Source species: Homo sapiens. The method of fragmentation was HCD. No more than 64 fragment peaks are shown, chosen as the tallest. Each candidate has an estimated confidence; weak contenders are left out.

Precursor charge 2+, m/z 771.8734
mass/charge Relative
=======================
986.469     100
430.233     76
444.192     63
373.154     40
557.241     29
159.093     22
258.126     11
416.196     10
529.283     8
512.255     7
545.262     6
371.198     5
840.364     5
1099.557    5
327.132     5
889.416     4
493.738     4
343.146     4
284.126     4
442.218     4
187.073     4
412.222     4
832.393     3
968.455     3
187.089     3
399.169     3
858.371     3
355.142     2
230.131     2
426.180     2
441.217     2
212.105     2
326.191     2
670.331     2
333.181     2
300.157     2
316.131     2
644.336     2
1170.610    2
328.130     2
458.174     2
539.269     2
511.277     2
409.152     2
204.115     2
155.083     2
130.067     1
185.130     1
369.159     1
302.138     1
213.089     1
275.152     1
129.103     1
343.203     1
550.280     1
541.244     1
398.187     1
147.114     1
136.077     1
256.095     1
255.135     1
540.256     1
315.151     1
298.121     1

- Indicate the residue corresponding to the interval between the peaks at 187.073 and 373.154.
  gap=186.081; residue=tryptophan (W); residue mass=186.079

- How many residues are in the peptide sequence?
  It contains 15 residues.

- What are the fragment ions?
  129.103 = y1-H2O, 147.114 = y1, 155.083 = int. PG, 159.093 = immonium W, 185.130 = int. AI, 187.073 = b2, 212.105 = int. PGG, 213.089 = int. DP, 230.131 = int. WA-CO, 258.126 = int. WA, 284.126 = int. PGE, 298.121 = int. EW-H2O, 316.131 = int. EW, 333.181 = y3, 343.146 = int. PGGM, 355.142 = b3-H2O, 373.154 = b3, 412.222 = y4-H2O, 416.196 = a4, 426.180 = b4-H2O, 430.233 = y4, 442.218 = int. PGGMV, 444.192 = b4, 493.738 = y10++, 539.269 = b5-H2O, 545.262 = y5, 550.280 = y11++, 557.241 = int. PGGMVD, 644.336 = y6, 670.331 = y13-NH3++, 832.393 = y8, 889.416 = y9, 968.455 = y10-H2O, 986.469 = y10, 1099.557 = y11

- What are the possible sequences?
  GEWAIPGGMVDPGEK (very strong, 99%)

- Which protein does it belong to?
  ADP-ribose pyrophosphatase, mitochondrial (NUDT9, Q9BW91), residues 208 to 222.